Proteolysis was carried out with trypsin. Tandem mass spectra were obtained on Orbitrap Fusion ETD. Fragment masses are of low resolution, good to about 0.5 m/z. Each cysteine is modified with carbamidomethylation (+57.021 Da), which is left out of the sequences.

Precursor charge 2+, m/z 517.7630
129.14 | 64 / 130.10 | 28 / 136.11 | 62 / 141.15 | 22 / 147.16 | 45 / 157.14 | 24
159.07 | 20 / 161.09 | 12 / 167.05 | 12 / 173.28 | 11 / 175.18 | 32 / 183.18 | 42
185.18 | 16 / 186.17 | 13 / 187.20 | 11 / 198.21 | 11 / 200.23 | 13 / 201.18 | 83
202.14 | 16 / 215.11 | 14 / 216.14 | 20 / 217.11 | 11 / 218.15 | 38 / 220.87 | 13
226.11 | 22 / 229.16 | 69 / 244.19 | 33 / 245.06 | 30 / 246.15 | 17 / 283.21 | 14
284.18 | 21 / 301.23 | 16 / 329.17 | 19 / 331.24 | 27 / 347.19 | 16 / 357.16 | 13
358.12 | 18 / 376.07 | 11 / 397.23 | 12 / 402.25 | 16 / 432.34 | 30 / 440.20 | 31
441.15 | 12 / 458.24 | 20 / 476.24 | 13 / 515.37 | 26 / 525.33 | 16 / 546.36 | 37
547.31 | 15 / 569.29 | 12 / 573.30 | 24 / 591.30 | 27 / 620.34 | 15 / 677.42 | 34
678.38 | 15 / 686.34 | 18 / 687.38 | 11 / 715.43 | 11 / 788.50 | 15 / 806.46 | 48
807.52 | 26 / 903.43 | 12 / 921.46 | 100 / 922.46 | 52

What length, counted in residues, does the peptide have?
9 residues long.

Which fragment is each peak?
- 147.16: y1
- 218.15: y2
- 331.24: y3
- 432.34: y4
- 546.36: y5
- 677.42: y6
- 806.46: y7
- 921.46: y8
- 229.16: b2
- 358.12: b3
- 129.14: y1-H2O
- 200.23: y2-H2O
- 903.43: y8-H2O
- 686.34: b6-H2O
- 201.18: a2
- 547.31: y5 isotope
- 678.38: y6 isotope
- 807.52: y7 isotope
- 922.46: y8 isotope

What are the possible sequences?
IDEMNTLAK
Match probability: 99%

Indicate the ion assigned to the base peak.
m/z 921.46 represents y8, namely the last 8 residues (DEMNTLAK), charge 1+.

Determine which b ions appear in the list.
b2 and b3.

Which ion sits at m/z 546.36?
The ion observed at m/z 546.36 is y5. It represents the last 5 residues (NTLAK), charge 1+.